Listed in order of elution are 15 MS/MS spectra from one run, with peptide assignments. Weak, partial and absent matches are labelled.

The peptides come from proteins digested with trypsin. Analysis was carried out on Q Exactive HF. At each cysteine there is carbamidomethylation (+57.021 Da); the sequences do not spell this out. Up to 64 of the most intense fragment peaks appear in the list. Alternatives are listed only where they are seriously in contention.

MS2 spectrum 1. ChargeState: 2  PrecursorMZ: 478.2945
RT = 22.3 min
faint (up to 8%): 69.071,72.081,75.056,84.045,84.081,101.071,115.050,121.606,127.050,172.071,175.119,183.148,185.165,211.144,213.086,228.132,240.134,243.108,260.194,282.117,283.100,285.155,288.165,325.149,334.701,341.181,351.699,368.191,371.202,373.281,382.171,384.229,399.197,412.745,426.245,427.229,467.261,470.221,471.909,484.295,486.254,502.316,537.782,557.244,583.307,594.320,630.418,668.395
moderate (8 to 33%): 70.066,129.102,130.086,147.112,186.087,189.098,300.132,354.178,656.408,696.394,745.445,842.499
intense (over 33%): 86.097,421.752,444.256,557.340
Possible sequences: unidentified

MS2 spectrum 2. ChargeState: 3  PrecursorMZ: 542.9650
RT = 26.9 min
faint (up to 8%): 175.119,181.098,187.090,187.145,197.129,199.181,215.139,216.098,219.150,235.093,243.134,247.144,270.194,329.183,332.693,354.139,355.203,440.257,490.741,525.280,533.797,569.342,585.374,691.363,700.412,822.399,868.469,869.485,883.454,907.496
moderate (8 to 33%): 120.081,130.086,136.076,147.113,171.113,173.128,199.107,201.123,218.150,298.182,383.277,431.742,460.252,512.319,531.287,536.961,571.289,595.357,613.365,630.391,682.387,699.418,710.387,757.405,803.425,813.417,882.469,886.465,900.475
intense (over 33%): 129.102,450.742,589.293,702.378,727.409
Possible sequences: unidentified

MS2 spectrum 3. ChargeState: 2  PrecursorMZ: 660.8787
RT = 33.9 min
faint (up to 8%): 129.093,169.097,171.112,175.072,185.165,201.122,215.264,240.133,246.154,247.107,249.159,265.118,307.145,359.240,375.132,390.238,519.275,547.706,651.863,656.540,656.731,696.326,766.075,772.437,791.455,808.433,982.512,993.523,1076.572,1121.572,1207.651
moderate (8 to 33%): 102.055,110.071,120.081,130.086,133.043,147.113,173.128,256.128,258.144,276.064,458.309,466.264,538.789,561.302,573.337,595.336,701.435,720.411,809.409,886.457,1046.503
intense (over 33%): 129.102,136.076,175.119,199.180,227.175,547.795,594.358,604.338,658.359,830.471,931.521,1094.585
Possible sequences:
- ILYSE[Methyl]KDVLAR, long shot, 35%
What each peak is: 547.795 is y9 2+ | 1094.585 is y9 | 199.180 is a2 | 227.175 is b2 | 136.076 is Y immonium | 931.521 is y8 | 604.338 is y10 2+ | 175.119 is y1 | 466.264 is y8 2+ | 701.435 is y6 | 458.309 is y4 | 573.337 is y5 | 595.336 is y10-H2O 2+ | 538.789 is y9-H2O 2+ | 390.238 is b3 | 359.240 is y3 | 246.154 is y2 | 1076.572 is y9-H2O

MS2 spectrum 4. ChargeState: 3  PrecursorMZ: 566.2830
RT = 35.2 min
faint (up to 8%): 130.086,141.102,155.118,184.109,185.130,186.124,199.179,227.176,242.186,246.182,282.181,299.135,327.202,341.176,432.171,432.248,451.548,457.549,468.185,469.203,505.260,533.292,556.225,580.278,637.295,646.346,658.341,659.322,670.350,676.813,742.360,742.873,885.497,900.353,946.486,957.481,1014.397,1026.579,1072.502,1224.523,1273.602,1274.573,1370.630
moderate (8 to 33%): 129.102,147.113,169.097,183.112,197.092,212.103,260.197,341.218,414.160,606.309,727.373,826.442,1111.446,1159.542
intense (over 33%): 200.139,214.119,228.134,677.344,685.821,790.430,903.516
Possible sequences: unknown

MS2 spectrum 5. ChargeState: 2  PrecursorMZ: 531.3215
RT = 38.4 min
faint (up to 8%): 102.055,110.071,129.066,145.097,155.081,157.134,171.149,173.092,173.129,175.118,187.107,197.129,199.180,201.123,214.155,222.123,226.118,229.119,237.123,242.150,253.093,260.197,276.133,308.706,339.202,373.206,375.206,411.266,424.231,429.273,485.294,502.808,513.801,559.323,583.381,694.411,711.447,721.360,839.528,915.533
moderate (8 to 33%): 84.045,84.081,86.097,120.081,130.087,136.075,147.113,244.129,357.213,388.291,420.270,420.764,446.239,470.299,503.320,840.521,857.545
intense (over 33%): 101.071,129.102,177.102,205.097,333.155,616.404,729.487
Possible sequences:
- GFQIIDK[Methyl]VK, toss-up, 50%
What each peak is: 177.102 is a2 | 101.071 is Q immonium | 729.487 is y6 | 616.404 is y5 | 333.155 is b3 | 129.102 is y1-H2O | 205.097 is b2 | 120.081 is F immonium | 420.764 is y7-NH3 2+ | 86.097 is L/I immonium | 147.113 is y1 | 420.270 is y7-H2O 2+ | 840.521 is y7-NH3 | 503.320 is y4 | 388.291 is y3 | 84.045 is Q-NH3 immonium | 857.545 is y7 | 130.087 is y1-NH3 | 470.299 is int(IDK[Methyl]V) | 357.213 is int(DK[Methyl]V) | 84.081 is K-NH3 immonium | 446.239 is b4 | 429.273 is y7 2+ | 201.123 is int(ID-CO) | 214.155 is int(QI-CO) | 242.150 is int(QI) | 502.808 is y8 2+ | 276.133 is int(FQ) | 839.528 is y7-H2O | 915.533 is b8 | 308.706 is y5 2+ | 229.119 is int(ID) | 559.323 is b5

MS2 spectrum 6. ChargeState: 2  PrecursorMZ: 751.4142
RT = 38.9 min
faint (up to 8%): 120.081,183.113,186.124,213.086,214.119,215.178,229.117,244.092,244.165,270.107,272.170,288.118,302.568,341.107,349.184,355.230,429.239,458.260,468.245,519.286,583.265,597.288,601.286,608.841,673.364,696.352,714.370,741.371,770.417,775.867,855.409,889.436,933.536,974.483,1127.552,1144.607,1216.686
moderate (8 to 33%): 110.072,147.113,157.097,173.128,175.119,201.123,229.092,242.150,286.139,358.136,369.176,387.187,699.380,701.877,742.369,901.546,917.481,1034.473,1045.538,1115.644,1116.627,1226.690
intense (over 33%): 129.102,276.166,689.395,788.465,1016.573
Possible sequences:
- VGETVDIVGVKETR, toss-up, 45%
- VGETVDIVGVKD[Methyl]TR, long shot, 30%
- VGETVDIVGVK[Methyl]DTR, long shot, 5%
What each peak is under the best match: 276.166 is y2 | 1016.573 is y9 | 788.465 is y7 | 129.102 is a2 | 689.395 is y6 | 1115.644 is y10 | 901.546 is y8 | 369.176 is b4-H2O | 175.119 is y1 | 387.187 is b4 | 286.139 is b3 | 201.123 is int(TV) | 173.128 is int(TV-CO) | 157.097 is b2 | 701.877 is y13 2+ | 229.117 is int(DI) | 1216.686 is y11 | 608.841 is y11 2+ | 601.286 is b6 | 673.364 is y12 2+ | 183.113 is int(TV-H2O) | 714.370 is b7 | 270.107 is int(GET-H2O) | 468.245 is b5-H2O | 288.118 is int(GET) | 458.260 is int(VKET) | 696.352 is b7-H2O | 583.265 is b6-H2O

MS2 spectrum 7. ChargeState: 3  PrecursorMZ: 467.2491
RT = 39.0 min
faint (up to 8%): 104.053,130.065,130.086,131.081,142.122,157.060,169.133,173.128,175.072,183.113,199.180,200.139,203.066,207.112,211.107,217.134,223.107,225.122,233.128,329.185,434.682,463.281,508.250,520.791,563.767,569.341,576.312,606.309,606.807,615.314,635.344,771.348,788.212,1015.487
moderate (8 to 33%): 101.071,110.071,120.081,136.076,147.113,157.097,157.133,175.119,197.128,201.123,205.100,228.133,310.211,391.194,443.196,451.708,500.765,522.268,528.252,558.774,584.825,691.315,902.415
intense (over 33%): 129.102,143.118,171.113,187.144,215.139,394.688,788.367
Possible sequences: unknown

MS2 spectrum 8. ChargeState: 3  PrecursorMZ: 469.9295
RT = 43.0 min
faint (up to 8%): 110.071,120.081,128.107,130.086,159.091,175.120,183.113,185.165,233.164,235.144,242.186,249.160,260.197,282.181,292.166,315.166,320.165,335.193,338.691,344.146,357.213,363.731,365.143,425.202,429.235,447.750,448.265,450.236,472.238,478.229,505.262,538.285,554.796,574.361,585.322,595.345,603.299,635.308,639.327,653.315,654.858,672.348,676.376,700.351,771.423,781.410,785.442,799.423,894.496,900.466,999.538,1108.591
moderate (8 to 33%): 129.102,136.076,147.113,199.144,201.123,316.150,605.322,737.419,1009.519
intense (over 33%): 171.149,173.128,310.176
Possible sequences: no confident match

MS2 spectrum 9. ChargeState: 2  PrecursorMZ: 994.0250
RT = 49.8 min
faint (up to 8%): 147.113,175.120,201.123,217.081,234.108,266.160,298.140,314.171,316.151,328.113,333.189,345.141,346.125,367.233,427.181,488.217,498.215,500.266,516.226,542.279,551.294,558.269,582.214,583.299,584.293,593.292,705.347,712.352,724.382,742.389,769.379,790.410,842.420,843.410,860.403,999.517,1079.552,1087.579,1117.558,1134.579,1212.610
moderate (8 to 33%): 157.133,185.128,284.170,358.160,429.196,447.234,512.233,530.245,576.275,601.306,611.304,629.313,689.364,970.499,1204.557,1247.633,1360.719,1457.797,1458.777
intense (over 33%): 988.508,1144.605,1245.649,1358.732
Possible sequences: unassigned

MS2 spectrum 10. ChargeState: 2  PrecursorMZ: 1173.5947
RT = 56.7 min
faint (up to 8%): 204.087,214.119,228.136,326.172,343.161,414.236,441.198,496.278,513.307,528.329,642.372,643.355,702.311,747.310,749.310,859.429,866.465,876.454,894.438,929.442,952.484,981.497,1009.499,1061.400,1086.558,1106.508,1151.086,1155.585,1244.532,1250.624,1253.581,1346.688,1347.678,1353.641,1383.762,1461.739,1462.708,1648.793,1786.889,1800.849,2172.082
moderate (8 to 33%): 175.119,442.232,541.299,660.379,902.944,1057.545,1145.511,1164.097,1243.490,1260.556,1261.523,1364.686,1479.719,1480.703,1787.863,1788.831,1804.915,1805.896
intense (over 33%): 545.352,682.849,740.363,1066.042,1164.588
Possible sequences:
- VDLNVPLDDNFNITDDTRIR as its M+1 isotope, near certain, 99%
Modifications: none
Matched intensity: 78%
Bond coverage: 10 of 19
Residues whose order the peaks leave open: V1-D2, P6-D8, N10-I13, T14-D15, T17-I19
What each peak is: 1066.042 is y18 2+ | 740.363 is y12 2+ | 545.352 is y4 | 682.849 is y11 2+ | 1164.588 is prec-NH3 2+ | 660.379 is y5 | 902.944 is y15 2+ | 442.232 is b4 | 1364.686 is y11 | 541.299 is b5 | 1787.863 is y15-NH3 | 175.119 is y1 | 1479.719 is y12 | 1164.097 is prec-H2O 2+ | 894.438 is y15-NH3 2+ | 441.198 is int(PLDD) | 1347.678 is y11-NH3 | 228.136 is int(LN) | 952.484 is y16 2+ | 513.307 is a5 | 876.454 is y7 | 859.429 is y7-NH3 | 642.372 is y5-H2O | 1462.708 is y12-NH3 | 702.311 is int(PLDDNF) | 1786.889 is y15-H2O | 1009.499 is y17 2+ | 1086.558 is y9-NH3 | 981.497 is b9 | 643.355 is y5-NH3 | 1346.688 is y11-H2O | 1800.849 is b16 | 528.329 is y4-NH3 | 866.465 is b8 | 343.161 is int(DLN) | 414.236 is a4 | 214.119 is int(NV) | 326.172 is int(PLD)

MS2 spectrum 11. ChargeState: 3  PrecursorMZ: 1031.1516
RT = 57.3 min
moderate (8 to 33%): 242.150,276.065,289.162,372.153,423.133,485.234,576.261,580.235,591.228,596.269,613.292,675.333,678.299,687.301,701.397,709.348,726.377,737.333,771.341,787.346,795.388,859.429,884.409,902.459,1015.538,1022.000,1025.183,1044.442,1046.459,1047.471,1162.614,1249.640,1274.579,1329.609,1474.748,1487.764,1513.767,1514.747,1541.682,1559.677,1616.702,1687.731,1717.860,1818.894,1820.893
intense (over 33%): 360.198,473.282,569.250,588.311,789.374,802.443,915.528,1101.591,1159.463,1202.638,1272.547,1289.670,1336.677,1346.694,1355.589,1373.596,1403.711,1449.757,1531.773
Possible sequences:
- MVAHNPSFCDITWGAGGTTADLTLEIANK as its M+1 isotope, very likely, 90%
Modifications: only the fixed ones
Matched intensity: 43%
Bond coverage: 11 of 28
Residues whose order the peaks leave open: M1-S7, T18-K29
What each peak is: 1403.711 is y14 | 1531.773 is y16 | 1346.694 is y13 | 1272.547 is b11 | 1159.463 is b10 | 1373.596 is b12 | 1289.670 is y12 | 1355.589 is b12-H2O | 884.409 is b8 | 1474.748 is y15 | 737.333 is b7 | 1717.860 is y17 | 687.301 is b12 2+ | 1559.677 is b13 | 580.235 is b10 2+ | 771.341 is b13-H2O 2+ | 1044.442 is b9 | 1818.894 is y18 | 276.065 is int(CD) | 709.348 is a7 | 678.299 is b12-H2O 2+ | 1687.731 is b15 | 1616.702 is b14 | 859.429 is y17 2+ | 1514.747 is y16-NH3 | 423.133 is int(FCD) | 1513.767 is y16-H2O | 1541.682 is b13-H2O

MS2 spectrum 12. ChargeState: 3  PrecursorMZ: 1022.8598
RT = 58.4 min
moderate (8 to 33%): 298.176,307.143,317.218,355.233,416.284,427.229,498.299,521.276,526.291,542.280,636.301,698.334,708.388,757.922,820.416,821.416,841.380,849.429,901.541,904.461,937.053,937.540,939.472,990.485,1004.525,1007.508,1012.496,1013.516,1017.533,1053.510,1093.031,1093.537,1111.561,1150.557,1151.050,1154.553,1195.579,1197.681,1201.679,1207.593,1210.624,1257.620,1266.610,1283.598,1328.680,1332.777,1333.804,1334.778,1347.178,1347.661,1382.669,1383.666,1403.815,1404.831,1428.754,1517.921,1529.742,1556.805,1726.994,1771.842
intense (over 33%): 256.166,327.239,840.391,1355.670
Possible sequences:
- VVGVPVTLN[Deamidated]GDLKNQFVETNVGFDTICK as its M+2 isotope, very likely, 85%
Modifications: deamidation on N9
Matched intensity: 55%
Bond coverage: 17 of 27
Residues whose order the peaks leave open: V1-G3, P5-V6, T7-L8, D11-K13, N14-Q15, G22-F23, T25-I26, C27-K28
What each peak is: 256.166 is b3 | 1355.670 is y24 2+ | 327.239 is a4 | 840.391 is y7 | 526.291 is int(PVTLN[Deamidated]) | 1151.050 is y20 2+ isotope | 1283.598 is y11 | 1154.553 is y10 | 355.233 is b4 | 1347.178 is y24-NH3 2+ | 307.143 is y2 | 1093.537 is y19 2+ isotope | 521.276 is y4 | 298.176 is int(PVT) | 939.472 is y8 | 1150.557 is y20 2+ | 1383.666 is y12 isotope | 1053.510 is y9 | 1093.031 is y19 2+ | 1382.669 is y12 | 1257.620 is y22 2+ | 636.301 is y5 | 1529.742 is y13 | 1771.842 is y15 | 937.540 is b10

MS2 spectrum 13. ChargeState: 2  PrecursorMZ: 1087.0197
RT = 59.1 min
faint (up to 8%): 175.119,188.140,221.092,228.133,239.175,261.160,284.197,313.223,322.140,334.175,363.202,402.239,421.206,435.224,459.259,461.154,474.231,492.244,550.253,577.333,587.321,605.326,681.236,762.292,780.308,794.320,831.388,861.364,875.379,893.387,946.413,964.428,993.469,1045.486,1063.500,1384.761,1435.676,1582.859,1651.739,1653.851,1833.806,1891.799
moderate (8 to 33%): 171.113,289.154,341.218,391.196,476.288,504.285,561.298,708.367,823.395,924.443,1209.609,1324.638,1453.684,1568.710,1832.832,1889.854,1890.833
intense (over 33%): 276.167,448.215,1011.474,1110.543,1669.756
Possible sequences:
- GILGYTEDDVVSTDFIGD[Methyl]SR, toss-up, 50%
- GILGYTEDDVVSTDFIGDSR[Methyl], long shot, 20%
- GILGYTDEDVVSTDFIGDSR[Methyl], long shot, 5%
What each peak is under the best match: 1011.474 is y9 | 1110.543 is y10 | 1669.756 is y15 | 448.215 is y4 | 708.367 is y6 | 1568.710 is y14 | 1209.609 is y11 | 1324.638 is y12 | 924.443 is y8 | 476.288 is a5 | 1889.854 is y17 | 391.196 is y3 | 823.395 is y7 | 171.113 is b2 | 341.218 is b4 | 561.298 is y5 | 1832.832 is y16 | 504.285 is b5 | 284.197 is b3 | 175.119 is y1 | 1063.500 is b10 | 261.160 is int(FI) | 461.154 is int(TEDD) | 313.223 is a4 | 322.140 is int(GYT) | 993.469 is y9-H2O | 577.333 is a6 | 221.092 is int(GY) | 1651.739 is y15-H2O | 334.175 is int(LGY) | 605.326 is b6 | 964.428 is b9 | 946.413 is b9-H2O | 1045.486 is b10-H2O | 587.321 is b6-H2O | 831.388 is b8-H2O | 435.224 is int(LGYT)

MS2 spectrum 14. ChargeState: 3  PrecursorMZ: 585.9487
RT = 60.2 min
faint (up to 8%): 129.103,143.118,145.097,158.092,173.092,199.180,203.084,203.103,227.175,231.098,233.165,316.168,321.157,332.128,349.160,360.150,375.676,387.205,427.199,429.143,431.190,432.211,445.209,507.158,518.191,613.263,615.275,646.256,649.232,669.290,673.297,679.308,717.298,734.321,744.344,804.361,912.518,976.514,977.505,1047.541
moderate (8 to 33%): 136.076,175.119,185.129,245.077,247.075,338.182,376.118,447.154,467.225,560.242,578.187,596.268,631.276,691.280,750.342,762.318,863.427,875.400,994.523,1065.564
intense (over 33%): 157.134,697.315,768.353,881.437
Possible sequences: unassigned

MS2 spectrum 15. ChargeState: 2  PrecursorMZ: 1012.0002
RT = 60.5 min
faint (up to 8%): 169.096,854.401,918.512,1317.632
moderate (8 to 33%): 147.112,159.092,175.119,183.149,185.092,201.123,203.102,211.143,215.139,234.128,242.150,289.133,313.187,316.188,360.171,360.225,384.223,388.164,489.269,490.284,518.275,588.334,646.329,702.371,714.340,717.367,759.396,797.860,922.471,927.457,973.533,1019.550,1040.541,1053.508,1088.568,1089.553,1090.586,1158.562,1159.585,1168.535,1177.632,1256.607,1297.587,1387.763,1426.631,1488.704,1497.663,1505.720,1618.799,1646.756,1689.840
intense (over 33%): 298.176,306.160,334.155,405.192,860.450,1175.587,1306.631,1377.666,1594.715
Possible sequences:
- WFALQAM[Oxidation]SDVPGNVENVK as its M+2 isotope, very likely, 95%
Modifications: oxidation on M7
Matched intensity: 31%
Bond coverage: 11 of 17
Residues whose order the peaks leave open: W1-F2, M7-P11, N16-V17
What each peak is: 405.192 is b3 | 334.155 is b2 | 306.160 is a2 | 759.396 is y7 | 489.269 is y4 | 159.092 is W immonium | 360.225 is y3 | 313.187 is int(ALQ) | 147.112 is y1 | 490.284 is a4 | 1053.508 is y10-NH3 | 717.367 is b6 | 518.275 is b4 | 588.334 is y5 | 384.223 is int(ALQA) | 646.329 is b5 | 702.371 is y6